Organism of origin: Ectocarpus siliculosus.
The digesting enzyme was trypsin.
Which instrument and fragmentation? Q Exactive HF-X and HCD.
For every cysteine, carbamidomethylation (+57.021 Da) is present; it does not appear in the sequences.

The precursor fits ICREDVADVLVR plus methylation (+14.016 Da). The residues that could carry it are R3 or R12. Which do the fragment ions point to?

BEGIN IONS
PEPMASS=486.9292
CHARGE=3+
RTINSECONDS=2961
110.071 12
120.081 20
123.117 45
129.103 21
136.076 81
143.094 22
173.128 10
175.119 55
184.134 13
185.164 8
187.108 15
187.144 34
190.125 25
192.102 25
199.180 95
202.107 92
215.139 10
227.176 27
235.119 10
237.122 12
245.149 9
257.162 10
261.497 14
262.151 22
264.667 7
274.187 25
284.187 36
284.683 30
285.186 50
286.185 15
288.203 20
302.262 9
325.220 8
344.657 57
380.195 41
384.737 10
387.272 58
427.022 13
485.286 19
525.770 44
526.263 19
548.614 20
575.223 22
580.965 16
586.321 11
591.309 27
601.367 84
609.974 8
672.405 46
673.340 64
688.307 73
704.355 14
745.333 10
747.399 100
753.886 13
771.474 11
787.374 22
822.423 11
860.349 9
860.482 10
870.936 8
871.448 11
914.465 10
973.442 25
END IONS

The site is R3, that is, ICR[+14.0157]EDVADVLVR. R3, not R12, is consistent with y3 at 387.272, y5 at 601.367 and b5 at 688.307.

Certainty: very strong, 99%
Ions assigned: y1 (175.119), y2-NH3 (257.162), y2 (274.187), b5++ (344.657), y3 (387.272), internal CR[+14.0157]ED (575.223), y5 (601.367), y6 (672.405), b5 (688.307), y7 (771.474), b6 (787.374), b8 (973.442)